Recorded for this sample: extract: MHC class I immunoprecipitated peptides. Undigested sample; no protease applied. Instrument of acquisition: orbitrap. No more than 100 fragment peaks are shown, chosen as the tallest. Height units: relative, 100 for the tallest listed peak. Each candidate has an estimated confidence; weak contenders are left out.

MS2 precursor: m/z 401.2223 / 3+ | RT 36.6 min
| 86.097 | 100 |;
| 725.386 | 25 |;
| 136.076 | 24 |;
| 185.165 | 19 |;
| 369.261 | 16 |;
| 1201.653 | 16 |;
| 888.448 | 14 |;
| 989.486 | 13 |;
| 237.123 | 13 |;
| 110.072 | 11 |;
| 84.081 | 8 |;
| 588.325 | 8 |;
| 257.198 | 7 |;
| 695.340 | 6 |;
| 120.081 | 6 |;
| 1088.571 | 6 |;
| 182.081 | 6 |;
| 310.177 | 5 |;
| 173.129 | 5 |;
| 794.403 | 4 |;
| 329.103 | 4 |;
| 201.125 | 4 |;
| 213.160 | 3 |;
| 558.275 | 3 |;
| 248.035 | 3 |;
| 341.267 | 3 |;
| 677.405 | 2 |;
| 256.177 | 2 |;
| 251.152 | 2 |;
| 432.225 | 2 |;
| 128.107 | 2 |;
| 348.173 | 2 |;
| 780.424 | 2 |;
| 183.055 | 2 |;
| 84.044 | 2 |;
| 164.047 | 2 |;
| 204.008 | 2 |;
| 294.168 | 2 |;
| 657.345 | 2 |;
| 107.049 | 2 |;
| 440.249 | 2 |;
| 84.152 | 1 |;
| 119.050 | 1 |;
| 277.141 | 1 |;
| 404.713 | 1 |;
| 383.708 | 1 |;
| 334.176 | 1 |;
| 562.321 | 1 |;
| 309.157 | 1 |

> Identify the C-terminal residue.
Tyrosine (Y).

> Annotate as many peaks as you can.
imm(L/I) = 86.097, imm(H) = 110.072, imm(Y) = 136.076, int(VT-CO) = 173.129, y1 = 182.081, a2 = 185.165, int(VT) = 201.125, b2 = 213.160, int(HL) = 251.152, int(HR) = 294.168, y3 = 432.225, y4 = 588.325, y5 = 725.386, y6 = 888.448, y8 = 1088.571, p = 1201.653

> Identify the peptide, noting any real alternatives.
IVTYHRHLY
Conf.: very strong

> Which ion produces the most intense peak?
Assignment for m/z 86.097: imm(L/I), i.e. the immonium ion of leucine or isoleucine.

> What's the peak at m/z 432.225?
The peak at m/z 432.225 belongs to y3, i.e. the last 3 residues (HLY), charge 1+.